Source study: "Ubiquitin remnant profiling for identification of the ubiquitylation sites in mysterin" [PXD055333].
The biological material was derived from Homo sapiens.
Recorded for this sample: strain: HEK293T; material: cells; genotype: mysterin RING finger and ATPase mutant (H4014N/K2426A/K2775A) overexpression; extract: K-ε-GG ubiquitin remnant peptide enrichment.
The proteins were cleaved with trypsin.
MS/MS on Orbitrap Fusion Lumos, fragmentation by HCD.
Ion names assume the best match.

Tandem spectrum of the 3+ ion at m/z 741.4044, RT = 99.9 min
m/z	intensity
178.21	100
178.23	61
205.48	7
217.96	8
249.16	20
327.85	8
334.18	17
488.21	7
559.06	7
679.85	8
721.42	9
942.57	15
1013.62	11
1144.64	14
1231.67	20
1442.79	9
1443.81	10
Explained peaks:
942.57 y7
1013.62 y8 +A
1144.64 y9 +M
1231.67 y10 +S
721.42 y12(2+) +PL
334.18 b3 +YLG
249.16 a2
Peptide candidates:
1. YLGLYGNPLSMAGLK(gg)ELLR	90%
Mods: a diglycine remnant of ubiquitin on K15
Elemental formula: C101H164N26O28S
Calculated mass: 2221.1929 Da
Intensity explained: 32%
Bond coverage: 6 of 18
From protein: Leucine-rich repeat-containing protein 14 (LRRC14, Q15048)
Organism: Homo sapiens
Measured neutral mass: 2221.191 Da